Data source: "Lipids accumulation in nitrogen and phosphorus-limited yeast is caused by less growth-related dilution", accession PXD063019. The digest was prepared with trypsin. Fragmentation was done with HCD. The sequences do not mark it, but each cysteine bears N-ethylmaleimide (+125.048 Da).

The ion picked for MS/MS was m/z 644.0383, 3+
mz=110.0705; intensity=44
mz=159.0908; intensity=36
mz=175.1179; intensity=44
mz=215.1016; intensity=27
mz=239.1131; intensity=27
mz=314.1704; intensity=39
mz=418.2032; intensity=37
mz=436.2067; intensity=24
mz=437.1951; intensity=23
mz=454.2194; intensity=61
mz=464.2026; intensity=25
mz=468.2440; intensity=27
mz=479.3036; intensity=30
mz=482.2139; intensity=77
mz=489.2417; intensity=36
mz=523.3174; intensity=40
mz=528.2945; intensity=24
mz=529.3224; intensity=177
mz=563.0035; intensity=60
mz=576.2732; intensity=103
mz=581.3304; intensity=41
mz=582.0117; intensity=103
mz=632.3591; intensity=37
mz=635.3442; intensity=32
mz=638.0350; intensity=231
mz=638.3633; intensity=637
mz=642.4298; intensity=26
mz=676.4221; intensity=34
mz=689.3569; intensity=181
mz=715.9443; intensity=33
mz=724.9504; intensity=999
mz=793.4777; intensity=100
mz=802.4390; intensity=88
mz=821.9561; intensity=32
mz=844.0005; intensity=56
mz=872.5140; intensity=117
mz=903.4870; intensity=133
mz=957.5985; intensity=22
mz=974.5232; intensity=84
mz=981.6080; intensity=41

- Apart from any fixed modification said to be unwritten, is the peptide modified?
  The answer is no.

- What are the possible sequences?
  WGTHPTLRPEIGLLALR, firm

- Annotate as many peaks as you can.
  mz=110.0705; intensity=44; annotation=immonium H
mz=159.0908; intensity=36; annotation=immonium W
mz=175.1179; intensity=44; annotation=y1
mz=215.1016; intensity=27; annotation=unknown
mz=239.1131; intensity=27; annotation=int. TH
mz=314.1704; intensity=39; annotation=unknown
mz=418.2032; intensity=37; annotation=unknown
mz=436.2067; intensity=24; annotation=unknown
mz=437.1951; intensity=23; annotation=unknown
mz=454.2194; intensity=61; annotation=a4
mz=464.2026; intensity=25; annotation=b4-H2O
mz=468.2440; intensity=27; annotation=unknown
mz=479.3036; intensity=30; annotation=unknown
mz=482.2139; intensity=77; annotation=b4
mz=489.2417; intensity=36; annotation=unknown
mz=523.3174; intensity=40; annotation=unknown
mz=528.2945; intensity=24; annotation=unknown
mz=529.3224; intensity=177; annotation=y14+++
mz=563.0035; intensity=60; annotation=y15+++
mz=576.2732; intensity=103; annotation=unknown
mz=581.3304; intensity=41; annotation=unknown
mz=582.0117; intensity=103; annotation=y16+++
mz=632.3591; intensity=37; annotation=unknown
mz=635.3442; intensity=32; annotation=unknown
mz=638.0350; intensity=231; annotation=p-H2O+++
mz=638.3633; intensity=637; annotation=p-NH3+++
mz=642.4298; intensity=26; annotation=y6
mz=676.4221; intensity=34; annotation=y12++
mz=689.3569; intensity=181; annotation=unknown
mz=715.9443; intensity=33; annotation=y13-H2O++
mz=724.9504; intensity=999; annotation=y13++
mz=793.4777; intensity=100; annotation=y14++
mz=802.4390; intensity=88; annotation=unknown
mz=821.9561; intensity=32; annotation=b15++
mz=844.0005; intensity=56; annotation=y15++
mz=872.5140; intensity=117; annotation=y16++
mz=903.4870; intensity=133; annotation=unknown
mz=957.5985; intensity=22; annotation=unknown
mz=974.5232; intensity=84; annotation=unknown
mz=981.6080; intensity=41; annotation=y9